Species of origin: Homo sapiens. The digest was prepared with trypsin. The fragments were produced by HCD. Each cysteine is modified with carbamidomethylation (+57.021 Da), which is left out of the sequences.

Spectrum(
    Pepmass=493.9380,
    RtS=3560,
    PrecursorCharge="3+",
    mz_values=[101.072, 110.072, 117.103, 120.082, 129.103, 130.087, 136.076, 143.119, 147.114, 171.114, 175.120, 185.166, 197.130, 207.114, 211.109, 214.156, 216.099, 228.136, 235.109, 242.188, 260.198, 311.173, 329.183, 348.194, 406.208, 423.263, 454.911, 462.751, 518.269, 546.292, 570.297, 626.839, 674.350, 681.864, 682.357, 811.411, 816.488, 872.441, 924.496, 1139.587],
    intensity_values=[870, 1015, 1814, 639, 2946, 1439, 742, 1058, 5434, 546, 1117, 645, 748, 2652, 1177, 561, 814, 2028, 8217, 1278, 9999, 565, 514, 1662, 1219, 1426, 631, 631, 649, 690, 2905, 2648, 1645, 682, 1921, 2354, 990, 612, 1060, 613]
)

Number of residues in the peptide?
12 amino acid residues.

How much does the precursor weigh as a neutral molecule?
1478.792 Da = 3 × (m/z − 1.00728).

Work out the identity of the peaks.
570.297 y9^2; 626.839 y10^2; 811.411 y6; 228.136 b2; 682.357 y11-17^2; 674.350 y5; 406.208 y6^2; 211.109 b2-17; 175.120 y1; 924.496 y7; 110.072 Imm-H; 101.072 Imm-Q; 546.292 y4; 681.864 y11-18^2; 518.269 y8-17^2; 462.751 y7^2; 1139.587 y9; 311.173 int. QIS-18; 329.183 int. QIS

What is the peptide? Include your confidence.
VQISQLHQEIQ(deam)R
Est. probability: 95%

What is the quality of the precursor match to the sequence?
The deviation from the calculated m/z of 493.9353 is +5.4 ppm.